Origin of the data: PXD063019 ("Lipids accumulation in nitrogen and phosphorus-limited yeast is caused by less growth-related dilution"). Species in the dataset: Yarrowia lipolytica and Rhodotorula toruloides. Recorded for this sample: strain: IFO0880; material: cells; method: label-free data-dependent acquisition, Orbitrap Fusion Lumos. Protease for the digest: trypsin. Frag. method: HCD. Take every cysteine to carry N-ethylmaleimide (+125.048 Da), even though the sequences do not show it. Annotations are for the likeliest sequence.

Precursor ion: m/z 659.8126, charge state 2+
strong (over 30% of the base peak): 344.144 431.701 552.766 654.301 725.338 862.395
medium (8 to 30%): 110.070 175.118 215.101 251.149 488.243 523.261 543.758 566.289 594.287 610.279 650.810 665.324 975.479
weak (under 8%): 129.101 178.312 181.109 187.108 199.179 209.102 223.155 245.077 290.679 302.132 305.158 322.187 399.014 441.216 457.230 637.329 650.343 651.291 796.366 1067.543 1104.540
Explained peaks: y1 +R = 175.118; y2 +F = 322.187; y4 +SN = 523.261; y5 +M = 654.301; y6 +A = 725.338; y7 +H = 862.395; y7²⁺ = 431.701; y8 +L = 975.479; y8²⁺ = 488.243; y9²⁺ +E = 552.766; y10²⁺ +D = 610.279; b2 +VD = 215.101; b3 +E = 344.144; b4 +L = 457.230; b5 +H = 594.287; b6 +A = 665.324; b7 +M = 796.366; y2-NH3 = 305.158; y9-H2O²⁺ = 543.758; a2 = 187.108; a5 = 566.289; a6 = 637.329; parent-H2O²⁺ = 650.810; int HA-CO = 181.109; int HA = 209.102; int LH-CO = 223.155; int DE = 245.077; int LH = 251.149; immonium H = 110.070
Peptide: VDELHAMSNFR, very high, 99%
Mods: none | Formula: C56H87N17O18S | Calculated mass: 1317.6136 Da | Precursor error: -2.2 ppm | Bond coverage: 9 of 10 | Measured neutral mass: 1317.611 Da | Order not shown by the fragments: S8-N9